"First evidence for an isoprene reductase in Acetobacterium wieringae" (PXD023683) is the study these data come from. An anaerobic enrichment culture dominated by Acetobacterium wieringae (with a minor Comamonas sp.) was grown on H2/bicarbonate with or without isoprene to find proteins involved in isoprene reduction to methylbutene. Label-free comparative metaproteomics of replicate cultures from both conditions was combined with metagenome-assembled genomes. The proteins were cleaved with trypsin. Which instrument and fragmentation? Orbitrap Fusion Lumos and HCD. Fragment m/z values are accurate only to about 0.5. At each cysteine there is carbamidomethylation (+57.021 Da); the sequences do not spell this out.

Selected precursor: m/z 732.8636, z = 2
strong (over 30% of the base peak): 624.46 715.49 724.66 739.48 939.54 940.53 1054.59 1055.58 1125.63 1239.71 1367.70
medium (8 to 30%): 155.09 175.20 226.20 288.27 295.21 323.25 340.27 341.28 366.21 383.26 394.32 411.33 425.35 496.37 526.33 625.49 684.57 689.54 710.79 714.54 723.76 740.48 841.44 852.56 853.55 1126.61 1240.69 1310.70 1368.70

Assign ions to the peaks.
175.20: y1 +R, 288.27: y2 +L, 425.35: y3 +H, 496.37: y4 +A, 624.46: y5 +Q, 739.48: y6 +D, 852.56: y7 +L, 939.54: y8 +S, 1054.59: y9 +D, 1125.63: y10 +A, 1239.71: y11 +N, 1310.70: y12 +A, 1367.70: y13 +G, 684.57: y13++, 155.09: b2 +PG, 226.20: b3 +A, 340.27: b4 +N, 411.33: b5 +A, 526.33: b6 +D, 841.44: b9 +SLD, 323.25: b4-NH3, 394.32: b5-NH3, 383.26: a5, 723.76: precursor-H2O++, 625.49: y5 iso1, 740.48: y6 iso1, 853.55: y7 iso1, 940.53: y8 iso1, 1055.58: y9 iso1, 1126.61: y10 iso1, 1240.69: y11 iso1, 1368.70: y13 iso1

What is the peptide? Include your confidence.
PGANADSLDQAHLR, probability 99%

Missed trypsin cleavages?
Missed cleavages: none.